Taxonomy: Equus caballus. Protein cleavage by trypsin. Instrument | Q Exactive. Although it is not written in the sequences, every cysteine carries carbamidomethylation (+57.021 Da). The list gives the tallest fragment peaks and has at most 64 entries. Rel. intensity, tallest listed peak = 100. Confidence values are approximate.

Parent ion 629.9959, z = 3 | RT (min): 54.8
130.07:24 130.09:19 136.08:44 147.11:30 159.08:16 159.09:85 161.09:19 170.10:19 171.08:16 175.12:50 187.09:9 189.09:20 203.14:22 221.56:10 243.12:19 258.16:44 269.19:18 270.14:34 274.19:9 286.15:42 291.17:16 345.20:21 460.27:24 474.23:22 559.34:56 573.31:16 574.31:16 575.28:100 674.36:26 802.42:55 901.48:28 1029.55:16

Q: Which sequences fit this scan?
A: STVWVSAQQVQDVWVR 0.99

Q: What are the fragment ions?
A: y1 175.12, y2 274.19, y3 460.27, y4 559.34, y5 674.36, y6 802.42, y7 901.48, y8 1029.55, b2 189.09, b4 474.23, b2-H2O 171.08, b3-H2O 270.14, a2 161.09, internal-SA 159.08, internal-VW-CO 258.16, internal-VW 286.15, imm(W) 159.09